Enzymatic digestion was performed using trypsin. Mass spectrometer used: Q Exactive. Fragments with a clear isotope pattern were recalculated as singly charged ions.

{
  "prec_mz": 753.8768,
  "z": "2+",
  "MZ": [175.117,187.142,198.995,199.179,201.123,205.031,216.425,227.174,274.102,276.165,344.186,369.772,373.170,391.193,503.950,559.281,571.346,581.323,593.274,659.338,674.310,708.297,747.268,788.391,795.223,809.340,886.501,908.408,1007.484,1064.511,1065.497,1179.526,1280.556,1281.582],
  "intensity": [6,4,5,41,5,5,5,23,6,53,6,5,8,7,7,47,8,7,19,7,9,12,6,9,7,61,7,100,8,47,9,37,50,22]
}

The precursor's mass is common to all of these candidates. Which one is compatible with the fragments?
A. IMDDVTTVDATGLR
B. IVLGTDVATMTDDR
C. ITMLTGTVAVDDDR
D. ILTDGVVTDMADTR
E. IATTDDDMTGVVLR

ILTDGVVTDMADTR (D). Ion types: b and y; matched: 1 for A, 3 for B, 1 for C, 12 for D and 1 for E.

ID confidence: 0.99
Fragment matches: 175.117 [y1] | 199.179 [a2] | 201.123 [int. VT] | 227.174 [b2] | 274.102 [int. TDG] | 276.165 [y2] | 373.170 [int. TDGV] | 391.193 [y3] | 581.323 [b6-18] | 593.274 [y5] | 708.297 [y6] | 809.340 [y7] | 908.408 [y8] | 1007.484 [y9] | 1064.511 [y10] | 1179.526 [y11] | 1280.556 [y12]